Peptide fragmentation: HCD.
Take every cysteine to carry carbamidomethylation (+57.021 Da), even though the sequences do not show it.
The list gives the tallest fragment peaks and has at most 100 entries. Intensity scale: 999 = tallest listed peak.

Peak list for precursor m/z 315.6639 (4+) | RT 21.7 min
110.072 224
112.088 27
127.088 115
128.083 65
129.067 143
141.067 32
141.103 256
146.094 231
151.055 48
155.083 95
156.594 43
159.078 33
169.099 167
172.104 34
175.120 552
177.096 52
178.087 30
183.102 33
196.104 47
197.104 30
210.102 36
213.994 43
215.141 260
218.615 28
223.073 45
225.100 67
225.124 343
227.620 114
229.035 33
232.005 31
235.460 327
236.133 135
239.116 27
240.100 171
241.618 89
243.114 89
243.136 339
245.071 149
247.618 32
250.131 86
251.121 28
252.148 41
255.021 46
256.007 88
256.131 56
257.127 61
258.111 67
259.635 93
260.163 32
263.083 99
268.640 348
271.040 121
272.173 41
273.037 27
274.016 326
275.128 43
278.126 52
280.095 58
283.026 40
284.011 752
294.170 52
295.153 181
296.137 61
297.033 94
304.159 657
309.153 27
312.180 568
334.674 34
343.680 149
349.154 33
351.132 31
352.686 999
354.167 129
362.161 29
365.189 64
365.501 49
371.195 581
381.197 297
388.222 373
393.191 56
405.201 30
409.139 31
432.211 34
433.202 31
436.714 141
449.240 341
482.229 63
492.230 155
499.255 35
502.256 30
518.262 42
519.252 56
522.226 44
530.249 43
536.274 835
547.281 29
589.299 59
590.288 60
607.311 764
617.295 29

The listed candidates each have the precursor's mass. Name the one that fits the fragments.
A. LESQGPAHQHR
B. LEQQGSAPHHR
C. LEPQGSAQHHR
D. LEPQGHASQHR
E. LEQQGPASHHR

Answer: E
Matched ions (b and y): 4 for A, 11 for B, 6 for C, 4 for D and 15 for E.

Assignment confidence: very high, 99%
Assignments: imm(H) at 110.072, imm(R-NH3) at 112.088, int(GP-CO) at 127.088, int(AS-H2O) at 141.067, int(PA-CO) at 141.103, int(GP) at 155.083, y2++ at 156.594, int(AS) at 159.078, int(PA) at 169.099, y1+ at 175.120, int(SH-CO) at 197.104, a2+ at 215.141, int(SH) at 225.100, y3++ at 225.124, y6+++ at 235.460, int(EQ-H2O) at 240.100, b2+ at 243.136, int(PAS) at 256.131, int(QQ) at 257.127, int(EQ) at 258.111, y4-H2O++ at 259.635, y4++ at 268.640, int(HH) at 275.128, int(ASH-H2O) at 278.126, y2-H2O+ at 294.170, y2-NH3+ at 295.153, int(ASH) at 296.137, y5++ at 304.159, y2+ at 312.180, y6-H2O++ at 343.680, y6++ at 352.686, b3-NH3+ at 354.167, int(SHH) at 362.161, b3+ at 371.195, y7++ at 381.197, int(PASH) at 393.191, y3-NH3+ at 432.211, y8-NH3++ at 436.714, y3+ at 449.240, b4-NH3+ at 482.229, b4+ at 499.255, y4-H2O+ at 518.262, y4-NH3+ at 519.252, int(PASHH) at 530.249, y4+ at 536.274, y5-H2O+ at 589.299, y5-NH3+ at 590.288, y5+ at 607.311